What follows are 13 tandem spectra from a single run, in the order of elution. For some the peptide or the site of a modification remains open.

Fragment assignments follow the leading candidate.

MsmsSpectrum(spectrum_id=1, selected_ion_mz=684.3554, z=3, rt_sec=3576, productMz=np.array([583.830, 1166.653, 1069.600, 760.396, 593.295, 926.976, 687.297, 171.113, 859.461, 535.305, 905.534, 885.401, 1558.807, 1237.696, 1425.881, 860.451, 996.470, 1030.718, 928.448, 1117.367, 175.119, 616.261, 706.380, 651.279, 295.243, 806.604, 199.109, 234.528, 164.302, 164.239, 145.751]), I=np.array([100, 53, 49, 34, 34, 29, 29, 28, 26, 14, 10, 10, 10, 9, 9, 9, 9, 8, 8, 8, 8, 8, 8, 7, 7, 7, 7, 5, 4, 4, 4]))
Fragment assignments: [(583.830, "y10++"), (1166.653, "y10"), (1069.600, "y9"), (760.396, "y6"), (926.976, "y18++"), (171.113, "a2"), (859.461, "y7"), (535.305, "y9++"), (885.401, "b10"), (1237.696, "y11"), (175.119, "y1"), (199.109, "b2")]
Peptide: PTPGSASSEAPPLVNEDVKR
Match probability: 0.90
Calculated monoisotopic mass: 2050.0331 Da
Protein: Dolichyl-diphosphooligosaccharide--protein glycosyltransferase subunit 1 (Rpn1, Q91YQ5)
Organism: Mus musculus
Observed mass: 2050.044 Da

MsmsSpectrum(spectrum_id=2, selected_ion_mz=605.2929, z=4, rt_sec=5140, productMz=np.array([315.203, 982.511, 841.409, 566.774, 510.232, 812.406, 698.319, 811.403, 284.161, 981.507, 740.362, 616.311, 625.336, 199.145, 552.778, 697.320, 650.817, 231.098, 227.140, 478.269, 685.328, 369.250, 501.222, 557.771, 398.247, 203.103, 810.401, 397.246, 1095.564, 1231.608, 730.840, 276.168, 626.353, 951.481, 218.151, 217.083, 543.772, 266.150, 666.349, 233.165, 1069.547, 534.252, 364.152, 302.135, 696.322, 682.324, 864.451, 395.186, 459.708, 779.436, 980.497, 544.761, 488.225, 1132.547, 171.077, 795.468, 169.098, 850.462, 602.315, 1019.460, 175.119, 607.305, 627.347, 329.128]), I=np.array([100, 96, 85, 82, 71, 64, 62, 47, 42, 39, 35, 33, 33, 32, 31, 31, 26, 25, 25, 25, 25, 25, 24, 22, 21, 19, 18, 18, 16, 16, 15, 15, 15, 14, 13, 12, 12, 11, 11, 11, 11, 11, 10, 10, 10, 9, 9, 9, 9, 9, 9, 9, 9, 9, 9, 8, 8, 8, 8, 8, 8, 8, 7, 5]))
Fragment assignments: [(315.203, "y3"), (841.409, "y7"), (566.774, "b10++"), (510.232, "b9++"), (740.362, "y6"), (616.311, "b11++"), (625.336, "y5"), (231.098, "b2"), (478.269, "y4"), (501.222, "b9-H2O++"), (557.771, "b10-H2O++"), (203.103, "a2"), (1231.608, "b11"), (730.840, "b13-H2O++"), (218.151, "y2"), (217.083, "int. TD"), (364.152, "int. TDF"), (302.135, "b3"), (696.322, "b12++"), (459.708, "b8++"), (1132.547, "b10"), (169.098, "int. PA"), (1019.460, "b9"), (607.305, "b11-H2O++")]
Peptide: TEALN[+0.9840]HHNTLVC[+57.0215]SVTDFYPAK
Match probability: 0.55
Could also be: TEALNHHN[+0.9840]TLVC[+57.0215]SVTDFYPAK (0.40)
These differ only in where the modification sits.
Observed mass: 2417.142 Da

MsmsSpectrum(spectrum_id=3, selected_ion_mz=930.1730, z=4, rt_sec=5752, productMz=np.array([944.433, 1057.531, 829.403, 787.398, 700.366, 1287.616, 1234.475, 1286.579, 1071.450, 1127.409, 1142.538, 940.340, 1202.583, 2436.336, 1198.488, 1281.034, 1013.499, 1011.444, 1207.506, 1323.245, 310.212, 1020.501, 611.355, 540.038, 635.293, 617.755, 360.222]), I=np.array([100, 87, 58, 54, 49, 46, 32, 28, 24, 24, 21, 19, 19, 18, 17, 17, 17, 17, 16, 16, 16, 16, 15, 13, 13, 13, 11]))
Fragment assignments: [(944.433, "y10"), (1057.531, "y11"), (829.403, "y9"), (787.398, "b7"), (700.366, "b6"), (1286.579, "b12"), (1142.538, "b10"), (1198.488, "b22-NH3++"), (1013.499, "b9"), (635.293, "b12-NH3++"), (360.222, "y4")]
Peptide: ARTELESPEESGPPEDEEDAEDFVIDGGPEEAAAK as its M+2 isotope
Match probability: 0.90
Calculated monoisotopic mass: 3714.6180 Da
Protein: Protein tyrosine phosphatase receptor type C-associated protein (Ptprcap, Q64697)
Organism: Mus musculus
Observed mass: 3716.663 Da (M+2 peak)

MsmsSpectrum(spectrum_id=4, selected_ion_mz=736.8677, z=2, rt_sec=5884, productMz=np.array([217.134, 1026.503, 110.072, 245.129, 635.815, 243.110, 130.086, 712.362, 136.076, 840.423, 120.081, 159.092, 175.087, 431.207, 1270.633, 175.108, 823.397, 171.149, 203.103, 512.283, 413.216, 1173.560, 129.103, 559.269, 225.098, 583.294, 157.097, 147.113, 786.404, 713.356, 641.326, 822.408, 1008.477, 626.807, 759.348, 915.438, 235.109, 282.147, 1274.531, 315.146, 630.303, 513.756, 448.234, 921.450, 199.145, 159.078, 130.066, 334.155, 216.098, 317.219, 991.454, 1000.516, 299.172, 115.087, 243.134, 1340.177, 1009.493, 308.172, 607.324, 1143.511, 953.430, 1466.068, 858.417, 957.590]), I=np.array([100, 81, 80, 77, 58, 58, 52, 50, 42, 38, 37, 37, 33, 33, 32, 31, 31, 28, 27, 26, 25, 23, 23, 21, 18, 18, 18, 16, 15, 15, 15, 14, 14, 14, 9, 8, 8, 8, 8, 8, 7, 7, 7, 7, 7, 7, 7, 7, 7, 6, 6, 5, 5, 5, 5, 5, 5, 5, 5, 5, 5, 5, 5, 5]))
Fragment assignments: [(217.134, "int. PF-CO"), (1026.503, "y9"), (110.072, "imm. H"), (245.129, "int. PF"), (635.815, "y11++"), (243.110, "y2"), (712.362, "y7"), (840.423, "y8"), (120.081, "imm. F"), (159.092, "imm. W"), (431.207, "int. PFW"), (1270.633, "y11"), (175.108, "a2"), (823.397, "y8-NH3"), (203.103, "b2"), (512.283, "y5"), (413.216, "y4"), (1173.560, "y10"), (129.103, "int. VG-CO"), (559.269, "int. PFWQ"), (225.098, "y2-H2O"), (157.097, "int. VG"), (641.326, "y6"), (822.408, "y8-H2O"), (626.807, "y11-H2O++"), (759.348, "int. PFWQAE"), (282.147, "b3-H2O"), (315.146, "int. WQ"), (630.303, "int. PFWQA"), (513.756, "y9++"), (334.155, "int. FW"), (308.172, "int. GLH")]
Peptide: TTPFWQAEVGLHS
Match probability: 0.99
Calculated monoisotopic mass: 1471.7096 Da
Protein: SLP adapter and CSK-interacting membrane protein (Scimp, Q3UU41)
Organism: Mus musculus
Observed mass: 1471.721 Da

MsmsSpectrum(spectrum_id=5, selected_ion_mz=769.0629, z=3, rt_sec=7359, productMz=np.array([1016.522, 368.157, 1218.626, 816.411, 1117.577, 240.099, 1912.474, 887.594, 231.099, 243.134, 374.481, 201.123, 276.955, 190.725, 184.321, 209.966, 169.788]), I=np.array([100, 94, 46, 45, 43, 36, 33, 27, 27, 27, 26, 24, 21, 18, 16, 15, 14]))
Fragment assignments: [(1016.522, "y9"), (368.157, "b3-H2O"), (1218.626, "y11"), (816.411, "y7"), (1117.577, "y10"), (240.099, "b2-H2O"), (243.134, "int. LE"), (201.123, "int. SL")]
Peptide: EQQLELMTITTSLQDESPLK as its M+1 isotope
Match probability: 0.60
Observed mass: 2304.167 Da (M+1 peak)

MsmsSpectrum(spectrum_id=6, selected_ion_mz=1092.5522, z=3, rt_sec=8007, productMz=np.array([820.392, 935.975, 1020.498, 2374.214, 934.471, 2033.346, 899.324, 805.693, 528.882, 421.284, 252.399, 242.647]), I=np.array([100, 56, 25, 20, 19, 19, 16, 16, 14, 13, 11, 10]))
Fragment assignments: [(820.392, "y7"), (935.975, "y17++"), (1020.498, "y9"), (421.284, "int. PPLL")]
Peptide: SPVFMQIDLQSSAPPLLDDSLTVPETC[+57.0215]SVK as its M+1 isotope
Match probability: 0.60
Observed mass: 3274.635 Da (M+1 peak)

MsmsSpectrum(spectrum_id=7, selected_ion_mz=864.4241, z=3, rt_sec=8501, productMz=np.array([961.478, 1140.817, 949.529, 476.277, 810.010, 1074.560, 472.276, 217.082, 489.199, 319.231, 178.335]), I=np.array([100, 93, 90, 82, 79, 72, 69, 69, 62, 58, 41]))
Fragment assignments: [(961.478, "y8"), (476.277, "y4"), (1074.560, "y9"), (217.082, "b2")]
Peptide: SEGYNDLSLYN[+0.9840]LFLEENISELK
Match probability: 0.30
Could also be: SEGYN[+0.9840]DLSLYNLFLEENISELK (0.20); SEGYNDLSLYNLFLEENISELK as its M+1 isotope (0.10)
A deamidated peptide is hard to tell from a heavier isotope of the unmodified one.
Observed mass: 2590.250 Da

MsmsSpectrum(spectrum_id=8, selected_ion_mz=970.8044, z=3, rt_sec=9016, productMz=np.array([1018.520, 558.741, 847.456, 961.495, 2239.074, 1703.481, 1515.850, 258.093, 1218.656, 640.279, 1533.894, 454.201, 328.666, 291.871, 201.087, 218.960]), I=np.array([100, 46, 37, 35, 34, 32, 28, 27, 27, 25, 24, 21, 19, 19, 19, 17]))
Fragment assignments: [(1018.520, "y9"), (847.456, "y7"), (961.495, "y8"), (1218.656, "y11")]
Peptide: C[+57.0215]WN[+0.9840]VDELQAYAELVSLGNPDFIEVK
Match probability: 0.25
Could also be: C[+57.0215]WNVDELQAYAELVSLGNPDFIEVK as its M+1 isotope (0.25); C[+57.0215]WNVDELQ[+0.9840]AYAELVSLGNPDFIEVK (0.10)
A deamidated peptide is hard to tell from a heavier isotope of the unmodified one.
Observed mass: 2909.391 Da

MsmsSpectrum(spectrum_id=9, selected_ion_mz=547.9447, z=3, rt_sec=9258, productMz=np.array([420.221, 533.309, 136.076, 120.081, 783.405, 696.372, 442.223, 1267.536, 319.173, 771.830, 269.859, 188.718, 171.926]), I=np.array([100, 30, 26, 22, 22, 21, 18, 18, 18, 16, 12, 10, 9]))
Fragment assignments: [(420.221, "b4"), (533.309, "b5"), (120.081, "imm. F")]
Peptide: GSKFIKWDEEASSR as its M+2 isotope
Match probability: 0.55
Observed mass: 1640.812 Da (M+2 peak)

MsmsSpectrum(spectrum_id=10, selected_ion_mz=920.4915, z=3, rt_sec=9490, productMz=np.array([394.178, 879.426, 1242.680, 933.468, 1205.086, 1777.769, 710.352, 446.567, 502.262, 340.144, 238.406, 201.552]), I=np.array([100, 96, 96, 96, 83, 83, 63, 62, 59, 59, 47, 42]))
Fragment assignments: [(1242.680, "y11"), (933.468, "y8")]
Peptide: VNDVLELYGVLSVDPVLSVLNSEER as its M+1 isotope
Match probability: 0.45
Could also be: VN[+0.9840]DVLELYGVLSVDPVLSVLNSEER (0.10)
A deamidated peptide is hard to tell from a heavier isotope of the unmodified one.
Observed mass: 2758.453 Da (M+1 peak)

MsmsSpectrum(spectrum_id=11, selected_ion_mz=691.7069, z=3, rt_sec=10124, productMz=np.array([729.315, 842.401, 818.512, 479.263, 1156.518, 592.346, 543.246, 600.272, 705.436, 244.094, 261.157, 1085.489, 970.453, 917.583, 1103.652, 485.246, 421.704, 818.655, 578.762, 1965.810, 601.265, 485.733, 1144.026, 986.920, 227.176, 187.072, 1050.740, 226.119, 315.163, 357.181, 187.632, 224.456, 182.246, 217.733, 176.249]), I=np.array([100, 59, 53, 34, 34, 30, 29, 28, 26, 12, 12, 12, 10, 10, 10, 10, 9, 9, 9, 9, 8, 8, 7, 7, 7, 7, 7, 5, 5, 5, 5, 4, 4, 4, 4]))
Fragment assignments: [(729.315, "b6"), (842.401, "b7"), (818.512, "y7"), (479.263, "y4"), (1156.518, "b10"), (592.346, "y5"), (600.272, "b5"), (705.436, "y6"), (244.094, "int. QD"), (261.157, "y2"), (1085.489, "b9"), (970.453, "b8"), (917.583, "y8"), (1103.652, "y10"), (485.246, "b4"), (227.176, "int. LL"), (187.072, "int. DA"), (315.163, "y3-NH3"), (357.181, "int. LQD")]
Peptide: M[+15.9949]LLE[-18.0106]DELQDAVLLLFANK
Match probability: 0.60
Could also be: M[+15.9949]LLED[-18.0106]ELQDAVLLLFANK (0.20); M[+15.9949]LLEDE[-18.0106]LQDAVLLLFANK (0.05)
These differ only in where the modification sits.
Protein: ADP-ribosylation factor 4 (Arf4, P61750)
Organism: Mus musculus
Observed mass: 2072.099 Da

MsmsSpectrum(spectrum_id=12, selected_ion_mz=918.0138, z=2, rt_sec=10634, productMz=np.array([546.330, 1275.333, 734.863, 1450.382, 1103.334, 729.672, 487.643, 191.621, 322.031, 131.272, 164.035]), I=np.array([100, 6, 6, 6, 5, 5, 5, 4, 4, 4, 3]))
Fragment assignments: no assignments
Peptide: no reliable match
Observed mass: 1834.013 Da

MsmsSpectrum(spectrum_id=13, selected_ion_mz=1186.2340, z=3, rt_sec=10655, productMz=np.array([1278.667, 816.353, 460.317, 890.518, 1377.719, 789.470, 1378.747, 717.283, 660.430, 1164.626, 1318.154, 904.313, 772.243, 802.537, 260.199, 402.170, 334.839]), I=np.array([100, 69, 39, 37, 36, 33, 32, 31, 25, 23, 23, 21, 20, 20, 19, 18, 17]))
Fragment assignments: [(1278.667, "y11"), (816.353, "b8"), (460.317, "y4"), (890.518, "y8"), (1377.719, "y12"), (789.470, "y7"), (717.283, "b7"), (660.430, "y6"), (260.199, "y2")]
Peptide: NDIGDAMVFC[+57.0215]LNNAEAAEEIVDC[+57.0215]ITESLSILK as its M+2 isotope
Match probability: 0.70
Could also be: NDIGDAMVFC[+57.0215]LN[+0.9840]NAEAAEEIVDC[+57.0215]ITESLSILK as its M+1 isotope (0.10); NDIGDAMVFC[+57.0215]LNN[+0.9840]AEAAEEIVDC[+57.0215]ITESLSILK as its M+1 isotope (0.10)
A deamidated peptide is hard to tell from a heavier isotope of the unmodified one.
Protein: U2 snRNP-associated SURP motif-containing protein (U2surp, Q6NV83)
Organism: Mus musculus
Observed mass: 3555.680 Da (M+2 peak)

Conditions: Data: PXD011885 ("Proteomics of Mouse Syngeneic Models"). Material from Mus musculus was analysed. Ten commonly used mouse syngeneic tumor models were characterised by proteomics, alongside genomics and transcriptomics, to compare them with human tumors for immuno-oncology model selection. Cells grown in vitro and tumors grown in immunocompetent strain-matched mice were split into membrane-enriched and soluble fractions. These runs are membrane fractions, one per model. Sample conditions: strain: A20; tumor type: B cell lymphoma; extract: membrane-enriched fraction. Proteins were cut into peptides with trypsin. Peptides were fragmented with HCD and the spectra were recorded on Q Exactive.